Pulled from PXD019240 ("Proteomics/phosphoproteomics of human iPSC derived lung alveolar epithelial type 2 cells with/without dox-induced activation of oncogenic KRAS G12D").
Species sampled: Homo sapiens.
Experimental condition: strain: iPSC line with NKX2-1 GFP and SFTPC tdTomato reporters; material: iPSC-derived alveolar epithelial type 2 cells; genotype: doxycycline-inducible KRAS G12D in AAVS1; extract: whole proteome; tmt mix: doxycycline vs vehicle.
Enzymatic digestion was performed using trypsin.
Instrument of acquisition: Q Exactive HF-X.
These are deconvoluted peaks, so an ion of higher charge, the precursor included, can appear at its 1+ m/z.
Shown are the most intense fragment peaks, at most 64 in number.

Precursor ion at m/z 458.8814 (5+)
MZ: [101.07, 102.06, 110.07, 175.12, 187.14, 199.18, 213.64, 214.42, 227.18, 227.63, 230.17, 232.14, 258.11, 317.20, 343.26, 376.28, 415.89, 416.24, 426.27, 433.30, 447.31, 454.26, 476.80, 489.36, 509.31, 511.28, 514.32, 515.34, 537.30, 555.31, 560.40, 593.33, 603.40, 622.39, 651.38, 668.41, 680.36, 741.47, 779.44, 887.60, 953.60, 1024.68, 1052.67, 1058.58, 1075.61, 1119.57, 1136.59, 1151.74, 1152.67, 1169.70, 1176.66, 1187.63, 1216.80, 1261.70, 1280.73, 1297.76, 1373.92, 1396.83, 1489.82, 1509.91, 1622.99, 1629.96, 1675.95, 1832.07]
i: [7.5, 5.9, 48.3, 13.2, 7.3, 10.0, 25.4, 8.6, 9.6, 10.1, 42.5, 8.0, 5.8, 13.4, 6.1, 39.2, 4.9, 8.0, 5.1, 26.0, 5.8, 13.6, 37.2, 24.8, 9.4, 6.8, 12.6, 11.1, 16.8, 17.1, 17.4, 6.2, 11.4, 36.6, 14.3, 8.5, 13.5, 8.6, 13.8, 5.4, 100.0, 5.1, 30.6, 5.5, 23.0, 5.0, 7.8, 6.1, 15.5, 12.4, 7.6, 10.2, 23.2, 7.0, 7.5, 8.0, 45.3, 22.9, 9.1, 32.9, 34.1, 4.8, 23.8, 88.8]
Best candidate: [TMT6plex]-SHTILLVQPTK[TMT6plex]RPEGR (secure)
Mods: a TMT 6/10/11-plex tag on the N-terminus and a TMT 6/10/11-plex tag on K11
Formula: C96[13C]8H178N28[15N]2O27
Theoretical neutral mass: 2289.3687 Da
Error: +0.8 ppm
Matched intensity: 30%
Bond coverage: 10 of 15
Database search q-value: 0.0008
Source protein: Enhancer of rudimentary homolog (ERH, P84090)
Protein positions: 2-17
Annotated peaks: 110.07 -> imm H | 230.17 -> tag ion | 1622.99 -> y12+ | 1509.91 -> y11+ | 1396.83 -> y10+ | 555.31 -> b3+ | 537.30 -> b3-H2O+ | 1152.67 -> y8-NH3+ | 454.26 -> b2+ | 317.20 -> b1+ | 175.12 -> y1+ | 1169.70 -> y8+ | 227.63 -> b2++ | 1297.76 -> y9+ | 232.14 -> y2+ | 1280.73 -> y9-NH3+ | 101.07 -> imm Q | 102.06 -> imm E | 426.27 -> a2+